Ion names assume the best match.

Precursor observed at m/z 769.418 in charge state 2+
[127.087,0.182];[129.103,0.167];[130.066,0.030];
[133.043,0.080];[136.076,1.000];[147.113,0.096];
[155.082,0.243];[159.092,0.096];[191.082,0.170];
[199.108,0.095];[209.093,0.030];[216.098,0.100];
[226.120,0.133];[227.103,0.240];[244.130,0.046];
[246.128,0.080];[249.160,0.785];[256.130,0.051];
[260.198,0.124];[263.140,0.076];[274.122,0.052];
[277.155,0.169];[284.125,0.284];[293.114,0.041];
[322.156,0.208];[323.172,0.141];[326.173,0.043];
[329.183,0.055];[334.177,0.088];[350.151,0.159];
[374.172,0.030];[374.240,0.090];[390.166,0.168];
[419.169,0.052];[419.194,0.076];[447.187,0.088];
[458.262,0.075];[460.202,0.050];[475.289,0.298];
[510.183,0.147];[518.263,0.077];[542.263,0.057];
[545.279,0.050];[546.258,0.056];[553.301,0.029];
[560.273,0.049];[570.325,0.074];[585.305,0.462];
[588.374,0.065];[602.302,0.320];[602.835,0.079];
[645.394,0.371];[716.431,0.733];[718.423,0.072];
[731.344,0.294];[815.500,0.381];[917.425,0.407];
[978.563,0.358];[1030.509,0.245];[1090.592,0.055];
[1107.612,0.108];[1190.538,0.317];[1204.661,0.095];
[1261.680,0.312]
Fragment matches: 147.113 is y1 | 260.198 is y2 | 374.240 is y3 | 475.289 is y4 | 588.374 is y5 | 645.394 is y6 | 716.431 is y7 | 815.500 is y8 | 978.563 is y9 | 1107.612 is y10 | 1204.661 is y11 | 602.835 is y11++ | 1261.680 is y12 | 277.155 is b2 | 334.177 is b3 | 560.273 is b5 | 129.103 is y1-H2O | 458.262 is y4-NH3 | 542.263 is b5-H2O | 249.160 is a2 | 127.087 is internal-GP-CO | 155.082 is internal-GP | 199.108 is internal-PQ[Deamidated]-CO | 216.098 is internal-TN | 227.103 is internal-PQ[Deamidated] | 263.140 is internal-YV | 284.125 is internal-GPQ[Deamidated] | 293.114 is internal-Q[Deamidated]Y | 329.183 is internal-ITN | 390.166 is internal-PQ[Deamidated]Y | 447.187 is internal-GPQ[Deamidated]Y | 136.076 is immonium Y
Best candidate: YLGPQ[Deamidated]YVAGITNLK (99%)
Modifications: deamidation on Q5
Molecular formula: C72H112N16O21
Calculated monoisotopic mass: 1536.8188 Da
Share of listed intensity explained: 63%
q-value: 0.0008
From protein: Lactotransferrin (LTF, P02788)
Position in protein: 681-694
Precursor neutral mass: 1536.821 Da
Residues the ladder does not order: Y1-L2

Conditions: The sample is from Homo sapiens. Recorded for this sample: material: sputum. Digestion was done with trypsin. Acquisition was done on Q Exactive HF.